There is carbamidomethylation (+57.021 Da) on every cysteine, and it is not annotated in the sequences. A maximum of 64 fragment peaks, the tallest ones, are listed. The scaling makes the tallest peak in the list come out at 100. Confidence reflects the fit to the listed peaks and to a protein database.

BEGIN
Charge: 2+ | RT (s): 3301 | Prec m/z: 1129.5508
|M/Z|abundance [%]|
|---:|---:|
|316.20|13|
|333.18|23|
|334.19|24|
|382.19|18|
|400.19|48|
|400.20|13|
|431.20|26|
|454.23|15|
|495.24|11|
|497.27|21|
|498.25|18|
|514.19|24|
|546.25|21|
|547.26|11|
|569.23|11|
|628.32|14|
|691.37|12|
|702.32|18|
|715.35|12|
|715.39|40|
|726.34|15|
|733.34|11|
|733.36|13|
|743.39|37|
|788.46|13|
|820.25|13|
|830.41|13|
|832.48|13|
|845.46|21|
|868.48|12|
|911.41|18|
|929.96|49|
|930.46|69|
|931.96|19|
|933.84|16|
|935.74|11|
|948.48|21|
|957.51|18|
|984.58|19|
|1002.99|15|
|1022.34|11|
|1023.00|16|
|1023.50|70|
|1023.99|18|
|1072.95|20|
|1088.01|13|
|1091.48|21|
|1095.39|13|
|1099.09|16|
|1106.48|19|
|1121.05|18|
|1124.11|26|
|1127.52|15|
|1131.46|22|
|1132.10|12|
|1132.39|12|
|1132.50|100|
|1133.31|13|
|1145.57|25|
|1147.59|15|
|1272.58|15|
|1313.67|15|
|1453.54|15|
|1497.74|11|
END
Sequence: NVWPFVSDPAPTASSQAAVSAR
Match probability: 90%
Mods: none
Elemental formula: C100H152N28O32
Precursor error: -11.4 ppm
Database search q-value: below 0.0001
Observed mass: 2257.087 Da
Order not shown by the fragments: N1-V2, P4-V6, P9-A10, P11-V19, S20-R22
Explained peaks:
333.18 → y(3)
382.19 → b(3)-H2O
400.20 → b(3)
546.25 → int(PFVSD)
715.39 → a(6)
726.34 → b(6)-NH3
743.39 → b(6)
830.41 → b(7)
929.96 → y(19)(2+)
930.46 → y(10)-NH3
1023.00 → y(20)(2+)
1121.05 → precursor-NH3(2+)
1145.57 → y(12)
1313.67 → y(14)
1497.74 → y(16)-H2O

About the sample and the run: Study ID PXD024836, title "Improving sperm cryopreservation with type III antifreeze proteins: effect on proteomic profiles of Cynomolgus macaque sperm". The sample: organism: Macaca fascicularis; material: sperm. Peptides were produced with trypsin as the protease. Instrument for these spectra: timsTOF Pro.